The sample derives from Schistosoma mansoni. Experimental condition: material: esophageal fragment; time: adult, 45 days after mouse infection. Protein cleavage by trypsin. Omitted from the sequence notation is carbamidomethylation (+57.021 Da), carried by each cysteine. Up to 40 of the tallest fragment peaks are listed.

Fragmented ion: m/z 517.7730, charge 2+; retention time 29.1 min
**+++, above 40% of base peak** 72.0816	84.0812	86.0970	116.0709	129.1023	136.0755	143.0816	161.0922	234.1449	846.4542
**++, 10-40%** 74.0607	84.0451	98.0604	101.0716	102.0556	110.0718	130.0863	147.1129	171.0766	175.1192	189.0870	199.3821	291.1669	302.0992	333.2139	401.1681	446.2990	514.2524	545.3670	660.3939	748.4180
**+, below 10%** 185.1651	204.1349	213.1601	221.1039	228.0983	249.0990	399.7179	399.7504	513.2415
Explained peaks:
m/z 147.1129: y1+
m/z 234.1449: y2+
m/z 333.2139: y3+
m/z 446.2990: y4+
m/z 545.3670: y5+
m/z 660.3939: y6+
m/z 846.4542: y8+
m/z 189.0870: b2+
m/z 129.1023: y1-H2O+
m/z 130.0863: y1-NH3+
m/z 171.0766: b2-H2O+
m/z 228.0983: b3-H2O+
m/z 161.0922: a2+
m/z 185.1651: internal VL-CO
m/z 213.1601: internal VL
m/z 302.0992: internal GED
m/z 401.1681: internal GEDV
m/z 72.0816: imm. V
m/z 74.0607: imm. T
m/z 84.0451: imm. E-H2O
m/z 84.0812: imm. K-NH3
m/z 86.0970: imm. L/I
m/z 102.0556: imm. E
Sequence: STGEDVLVSK (very high, 99%)
Monoisotopic mass: 1033.5292 Da
Intensity explained: 68%
Order not shown by the fragments: S1-T2, G3-E4